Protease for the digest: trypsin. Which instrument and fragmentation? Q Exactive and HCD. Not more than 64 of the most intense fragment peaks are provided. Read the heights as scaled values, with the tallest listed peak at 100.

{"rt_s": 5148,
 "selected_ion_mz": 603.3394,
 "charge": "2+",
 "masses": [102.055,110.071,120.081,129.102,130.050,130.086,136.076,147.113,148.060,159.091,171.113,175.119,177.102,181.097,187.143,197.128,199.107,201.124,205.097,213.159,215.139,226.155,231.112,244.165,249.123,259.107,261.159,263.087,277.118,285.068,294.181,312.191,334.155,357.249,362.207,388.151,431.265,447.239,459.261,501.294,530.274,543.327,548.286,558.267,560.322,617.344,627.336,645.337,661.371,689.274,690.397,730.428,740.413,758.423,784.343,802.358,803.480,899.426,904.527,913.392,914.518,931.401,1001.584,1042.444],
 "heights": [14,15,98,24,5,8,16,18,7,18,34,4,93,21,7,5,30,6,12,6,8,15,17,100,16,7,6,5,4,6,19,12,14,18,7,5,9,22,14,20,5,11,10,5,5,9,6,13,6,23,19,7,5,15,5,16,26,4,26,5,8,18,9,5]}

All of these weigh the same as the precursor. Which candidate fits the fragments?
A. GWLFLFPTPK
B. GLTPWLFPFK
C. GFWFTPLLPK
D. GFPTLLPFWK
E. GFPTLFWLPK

(E)
Matching b and y ions: 3 for A, 3 for B, 6 for C, 7 for D and 10 for E.

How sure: confident, 99%
Annotated peaks: immonium F (120.08), y1-H2O (129.10), y1-NH3 (130.09), y1 (147.11), immonium W (159.09), int PT-CO (171.11), a2 (177.10), int PT-H2O (181.10), int TL-CO (187.14), int TL-H2O (197.13), int PT (199.11), b2 (205.10), int TL (215.14), y2-H2O (226.16), y2 (244.17), int LF (261.16), int PTL-H2O (294.18), int PTL (312.19), int FW (334.16), y3 (357.25), int TLF (362.21), int LFW (447.24), int FPTL (459.26), y8++ (501.29), y4 (543.33), int TLFW (548.29), int LFWL (560.32), b6-H2O (645.34), y5 (690.40), int PTLFWL (758.42), y6 (803.48), y7 (904.53), y8 (1001.58)